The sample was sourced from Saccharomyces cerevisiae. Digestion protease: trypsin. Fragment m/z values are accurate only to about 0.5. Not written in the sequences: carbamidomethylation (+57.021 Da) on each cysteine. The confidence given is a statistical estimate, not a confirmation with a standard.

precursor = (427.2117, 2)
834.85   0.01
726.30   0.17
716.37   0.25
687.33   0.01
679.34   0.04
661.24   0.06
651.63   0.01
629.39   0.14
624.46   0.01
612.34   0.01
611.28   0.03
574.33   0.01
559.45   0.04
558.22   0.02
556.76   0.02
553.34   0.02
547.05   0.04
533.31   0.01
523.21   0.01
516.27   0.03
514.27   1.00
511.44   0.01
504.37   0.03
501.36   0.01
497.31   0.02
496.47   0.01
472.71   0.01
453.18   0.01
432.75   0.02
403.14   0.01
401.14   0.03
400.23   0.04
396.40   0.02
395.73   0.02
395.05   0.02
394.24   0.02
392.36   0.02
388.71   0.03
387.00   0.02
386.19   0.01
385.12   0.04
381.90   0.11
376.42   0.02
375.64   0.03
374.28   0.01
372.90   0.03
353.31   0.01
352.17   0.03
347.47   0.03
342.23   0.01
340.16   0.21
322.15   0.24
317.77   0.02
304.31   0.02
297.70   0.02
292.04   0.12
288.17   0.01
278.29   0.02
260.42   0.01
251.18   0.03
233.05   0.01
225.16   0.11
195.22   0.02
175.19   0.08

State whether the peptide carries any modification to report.
None to report.

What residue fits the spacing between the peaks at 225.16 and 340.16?
That is a gap of 115.00, so it matches aspartate (D) (residue mass 115.03).

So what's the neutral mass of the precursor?
The value is 852.409 Da, the product of (m/z − 1.00728) and 2.

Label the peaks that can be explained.
175.19 y1
514.27 y4
629.39 y5
716.37 y6
225.16 b2
340.16 b3
679.34 b6
400.23 y3-NH3
611.28 y5-H2O
322.15 b3-H2O
661.24 b6-H2O

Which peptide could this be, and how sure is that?
HSDPLER
Certainty: 95%
Alternatives: none

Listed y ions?
y1, y4, y5 and y6.

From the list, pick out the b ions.
b2, b3 and b6.